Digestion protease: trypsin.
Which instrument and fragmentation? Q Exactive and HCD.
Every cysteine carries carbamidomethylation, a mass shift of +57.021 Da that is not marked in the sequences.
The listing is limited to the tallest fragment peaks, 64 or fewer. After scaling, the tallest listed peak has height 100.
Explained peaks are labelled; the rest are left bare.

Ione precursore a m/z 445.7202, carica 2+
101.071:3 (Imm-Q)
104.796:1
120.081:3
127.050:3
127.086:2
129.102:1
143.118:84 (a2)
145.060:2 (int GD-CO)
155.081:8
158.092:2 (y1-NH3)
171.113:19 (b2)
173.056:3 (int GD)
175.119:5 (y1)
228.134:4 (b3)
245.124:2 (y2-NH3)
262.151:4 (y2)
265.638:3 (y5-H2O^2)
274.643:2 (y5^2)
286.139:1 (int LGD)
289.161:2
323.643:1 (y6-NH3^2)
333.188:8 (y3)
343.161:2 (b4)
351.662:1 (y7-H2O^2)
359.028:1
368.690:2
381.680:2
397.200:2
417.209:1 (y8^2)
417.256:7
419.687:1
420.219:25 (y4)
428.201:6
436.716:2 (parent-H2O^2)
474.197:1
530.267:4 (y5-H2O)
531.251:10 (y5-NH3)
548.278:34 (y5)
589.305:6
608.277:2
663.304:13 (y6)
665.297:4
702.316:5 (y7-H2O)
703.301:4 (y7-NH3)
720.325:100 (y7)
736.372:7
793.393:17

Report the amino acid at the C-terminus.
Residue: arginine (R).

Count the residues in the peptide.
9 residues long.

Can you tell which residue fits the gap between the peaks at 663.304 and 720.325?
The observed gap, 57.021, agrees with the residue mass of glycine (G), 57.021.

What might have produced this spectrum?
GLGDQSASR, 99%

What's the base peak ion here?
You are looking at y7 at m/z 720.325, which corresponds to the last 7 residues (GDQSASR), charge 1+.

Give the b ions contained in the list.
b2, b3 and b4.